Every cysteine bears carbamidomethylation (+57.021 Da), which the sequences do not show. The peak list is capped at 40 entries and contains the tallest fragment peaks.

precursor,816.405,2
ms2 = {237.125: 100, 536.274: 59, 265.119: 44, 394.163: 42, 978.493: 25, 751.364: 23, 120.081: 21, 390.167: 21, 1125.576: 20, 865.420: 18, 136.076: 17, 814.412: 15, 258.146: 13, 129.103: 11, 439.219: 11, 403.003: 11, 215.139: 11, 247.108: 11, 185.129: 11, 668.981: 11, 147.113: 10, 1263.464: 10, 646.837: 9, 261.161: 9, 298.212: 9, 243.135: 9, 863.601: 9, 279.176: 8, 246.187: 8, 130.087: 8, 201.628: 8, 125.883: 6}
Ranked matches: {"TYELFLNGGTPYEK": "almost certain, 99%"}
Modified residues: none
Elemental formula: C76H110N16O24
Intensity explained: 78%
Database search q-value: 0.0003
Taxon: Homo sapiens
Labelled peaks: 120.081 -> immonium F, 129.103 -> y1-H2O, 130.087 -> y1-NH3, 136.076 -> immonium Y, 147.113 -> y1, 215.139 -> internal EL-CO, 237.125 -> a2, 243.135 -> internal EL, 247.108 -> b2-H2O, 258.146 -> y2-H2O, 261.161 -> internal LF, 265.119 -> b2, 390.167 -> internal PYE, 394.163 -> b3, 439.219 -> y3, 536.274 -> y4, 751.364 -> y7, 978.493 -> y9, 1125.576 -> y10

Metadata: The sample comes from Homo sapiens. Cleaved with trypsin. Fragment spectra were generated by HCD and measured on Orbitrap Fusion Lumos.